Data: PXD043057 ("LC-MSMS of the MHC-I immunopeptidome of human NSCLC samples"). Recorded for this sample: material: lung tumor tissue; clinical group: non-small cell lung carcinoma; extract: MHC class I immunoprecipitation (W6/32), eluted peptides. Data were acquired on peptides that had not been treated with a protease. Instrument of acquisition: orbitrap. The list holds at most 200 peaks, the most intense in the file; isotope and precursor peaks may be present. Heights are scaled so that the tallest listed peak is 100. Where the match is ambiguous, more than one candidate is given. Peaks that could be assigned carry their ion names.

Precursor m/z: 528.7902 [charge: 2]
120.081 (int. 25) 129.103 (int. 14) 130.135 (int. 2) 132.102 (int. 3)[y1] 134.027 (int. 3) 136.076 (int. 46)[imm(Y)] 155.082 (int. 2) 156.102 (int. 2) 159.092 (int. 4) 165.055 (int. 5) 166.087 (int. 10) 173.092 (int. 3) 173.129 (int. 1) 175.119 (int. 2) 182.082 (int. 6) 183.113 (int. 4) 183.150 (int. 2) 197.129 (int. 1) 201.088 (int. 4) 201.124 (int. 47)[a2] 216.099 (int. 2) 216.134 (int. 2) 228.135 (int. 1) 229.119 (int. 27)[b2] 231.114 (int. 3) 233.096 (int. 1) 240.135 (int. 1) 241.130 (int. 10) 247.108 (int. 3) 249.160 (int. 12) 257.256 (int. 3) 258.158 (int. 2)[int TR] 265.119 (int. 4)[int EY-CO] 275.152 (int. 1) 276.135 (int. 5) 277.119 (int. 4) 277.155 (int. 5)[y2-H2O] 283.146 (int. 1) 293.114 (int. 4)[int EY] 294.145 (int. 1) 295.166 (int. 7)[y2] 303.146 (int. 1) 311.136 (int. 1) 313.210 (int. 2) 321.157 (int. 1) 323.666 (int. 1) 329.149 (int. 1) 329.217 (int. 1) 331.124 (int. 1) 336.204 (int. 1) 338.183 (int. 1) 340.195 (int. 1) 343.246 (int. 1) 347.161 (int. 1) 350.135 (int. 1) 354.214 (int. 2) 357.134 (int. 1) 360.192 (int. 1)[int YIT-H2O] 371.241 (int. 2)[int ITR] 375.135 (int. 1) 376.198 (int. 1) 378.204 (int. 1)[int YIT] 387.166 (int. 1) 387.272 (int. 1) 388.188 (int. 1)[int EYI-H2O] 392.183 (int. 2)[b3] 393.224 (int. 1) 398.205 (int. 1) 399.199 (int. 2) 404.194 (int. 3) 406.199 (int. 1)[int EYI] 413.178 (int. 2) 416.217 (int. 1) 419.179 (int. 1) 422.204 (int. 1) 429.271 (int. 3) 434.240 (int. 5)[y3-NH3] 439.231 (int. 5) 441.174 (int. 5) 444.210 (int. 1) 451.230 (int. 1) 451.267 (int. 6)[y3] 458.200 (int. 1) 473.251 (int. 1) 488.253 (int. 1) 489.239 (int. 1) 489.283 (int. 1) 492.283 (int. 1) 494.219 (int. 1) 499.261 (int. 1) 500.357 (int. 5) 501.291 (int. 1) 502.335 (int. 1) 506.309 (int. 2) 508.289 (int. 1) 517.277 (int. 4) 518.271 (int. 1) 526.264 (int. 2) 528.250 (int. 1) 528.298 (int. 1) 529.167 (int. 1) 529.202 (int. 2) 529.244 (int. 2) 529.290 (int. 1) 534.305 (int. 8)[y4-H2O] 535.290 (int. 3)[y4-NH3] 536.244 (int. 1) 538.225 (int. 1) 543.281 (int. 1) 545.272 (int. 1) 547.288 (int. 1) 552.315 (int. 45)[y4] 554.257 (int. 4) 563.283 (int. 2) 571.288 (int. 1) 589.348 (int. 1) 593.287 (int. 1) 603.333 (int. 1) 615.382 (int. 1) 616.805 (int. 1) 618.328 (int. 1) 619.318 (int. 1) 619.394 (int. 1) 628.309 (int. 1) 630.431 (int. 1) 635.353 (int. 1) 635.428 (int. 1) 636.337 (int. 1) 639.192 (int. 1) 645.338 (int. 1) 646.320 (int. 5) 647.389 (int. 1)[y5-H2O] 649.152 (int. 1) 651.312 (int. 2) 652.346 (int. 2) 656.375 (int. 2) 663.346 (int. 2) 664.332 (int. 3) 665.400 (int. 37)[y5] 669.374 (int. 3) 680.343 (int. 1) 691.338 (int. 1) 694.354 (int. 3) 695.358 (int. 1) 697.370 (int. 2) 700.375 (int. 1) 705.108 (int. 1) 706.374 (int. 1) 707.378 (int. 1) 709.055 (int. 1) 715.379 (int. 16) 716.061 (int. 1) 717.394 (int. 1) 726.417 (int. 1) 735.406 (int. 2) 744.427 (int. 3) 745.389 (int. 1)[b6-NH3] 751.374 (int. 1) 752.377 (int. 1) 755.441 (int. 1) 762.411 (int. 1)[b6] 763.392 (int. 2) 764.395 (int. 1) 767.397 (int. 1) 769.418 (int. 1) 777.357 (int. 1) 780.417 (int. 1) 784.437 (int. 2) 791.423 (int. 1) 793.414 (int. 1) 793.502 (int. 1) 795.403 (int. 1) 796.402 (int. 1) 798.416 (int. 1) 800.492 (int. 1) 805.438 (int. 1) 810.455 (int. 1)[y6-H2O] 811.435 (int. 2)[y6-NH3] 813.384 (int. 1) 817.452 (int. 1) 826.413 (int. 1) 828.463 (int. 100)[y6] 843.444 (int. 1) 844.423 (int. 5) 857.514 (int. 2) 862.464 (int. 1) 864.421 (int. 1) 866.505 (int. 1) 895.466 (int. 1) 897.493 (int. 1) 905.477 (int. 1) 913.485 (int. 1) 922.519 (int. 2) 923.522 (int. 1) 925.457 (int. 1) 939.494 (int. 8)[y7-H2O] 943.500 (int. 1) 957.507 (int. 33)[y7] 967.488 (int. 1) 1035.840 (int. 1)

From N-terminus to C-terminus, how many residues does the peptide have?
8 residues long.

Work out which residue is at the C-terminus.
L/I, leucine or isoleucine.

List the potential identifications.
VEYITRYI
Probability: 99%

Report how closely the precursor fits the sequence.
Calculation gives m/z 528.7898, hence an error of +0.7 ppm.

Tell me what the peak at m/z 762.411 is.
The annotation at m/z 762.411 is b6, which stands for the first 6 residues (VEYITR), charge 1+.